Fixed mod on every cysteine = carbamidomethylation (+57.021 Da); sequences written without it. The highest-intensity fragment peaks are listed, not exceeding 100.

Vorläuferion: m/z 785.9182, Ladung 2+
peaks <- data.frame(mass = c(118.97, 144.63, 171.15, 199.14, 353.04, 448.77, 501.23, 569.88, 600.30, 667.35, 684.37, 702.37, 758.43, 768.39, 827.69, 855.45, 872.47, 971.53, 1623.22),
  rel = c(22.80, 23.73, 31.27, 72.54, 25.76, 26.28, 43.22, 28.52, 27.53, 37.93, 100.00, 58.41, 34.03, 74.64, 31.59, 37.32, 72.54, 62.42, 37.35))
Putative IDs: {"VVNDTAVAVNQGGK(+43.01)R": 0.35}
Neutral mass: 1569.822 Da
Fragment matches: a2 at 171.15 | b2 at 199.14 | b6 at 600.30 | y6 at 702.37 | y8-NH3 at 855.45 | y8 at 872.47 | y9 at 971.53

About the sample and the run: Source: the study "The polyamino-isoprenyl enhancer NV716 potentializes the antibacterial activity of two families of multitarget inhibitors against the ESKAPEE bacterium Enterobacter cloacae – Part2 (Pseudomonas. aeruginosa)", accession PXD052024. The sample analysed here came from Pseudomonas aeruginosa BWHPSA046. Sample details: strain: PAO1; material: total cell lysate; extract: streptavidin enrichment of desthiobiotin-clicked proteins. The proteins underwent trypsin digestion. Instrument used: Q Exactive Plus. Multiply charged fragments may be listed at their singly charged m/z, since the data were charge-deconvoluted.